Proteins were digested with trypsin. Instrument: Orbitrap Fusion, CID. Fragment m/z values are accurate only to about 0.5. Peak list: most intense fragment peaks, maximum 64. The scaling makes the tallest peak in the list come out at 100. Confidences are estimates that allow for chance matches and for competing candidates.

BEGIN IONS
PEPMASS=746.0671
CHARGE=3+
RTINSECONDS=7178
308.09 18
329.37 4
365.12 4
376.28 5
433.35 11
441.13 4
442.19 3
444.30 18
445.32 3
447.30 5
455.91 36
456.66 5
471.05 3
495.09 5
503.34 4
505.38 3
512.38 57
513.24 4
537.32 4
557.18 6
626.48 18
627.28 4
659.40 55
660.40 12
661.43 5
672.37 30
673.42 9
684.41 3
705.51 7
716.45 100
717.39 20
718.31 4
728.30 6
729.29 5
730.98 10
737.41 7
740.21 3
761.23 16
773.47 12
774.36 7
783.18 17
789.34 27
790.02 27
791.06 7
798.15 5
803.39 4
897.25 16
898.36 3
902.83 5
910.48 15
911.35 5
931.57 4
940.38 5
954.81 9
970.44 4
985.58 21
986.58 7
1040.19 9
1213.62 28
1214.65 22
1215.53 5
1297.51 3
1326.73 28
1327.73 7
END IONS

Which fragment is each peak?
376.28  y1 +K[TMT6plex]
433.35  y2 +G
659.40  y4 +PE
716.45  y5 +G
910.48  y6 +H[Carbamidomethyl]
455.91  y6++
512.38  y7++ +I
626.48  y9++ +ID
783.18  y12++ +TPD
897.25  y14++ +ID
954.81  y15++ +D
329.37  b1 +[TMT6plex]-V
444.30  b2 +D
672.37  b4 +ID
773.47  b5 +T
985.58  b7 +PD
1213.62  b9 +ID
1326.73  b10 +I
761.23  b11++ +H[Carbamidomethyl]
789.34  b12++ +G
445.32  b2 iso1
660.40  y4 iso1
673.42  b4 iso1
717.39  y5 iso1
774.36  b5 iso1
911.35  y6 iso1
986.58  b7 iso1
1214.65  b9 iso1
1327.73  b10 iso1

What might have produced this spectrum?
[TMT6plex]-VDIDTPDIDIH[Carbamidomethyl]GPEGK[TMT6plex] (0.90)

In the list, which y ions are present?
y1, y2, y4, y5, y6, y7, y9, y12, y14 and y15.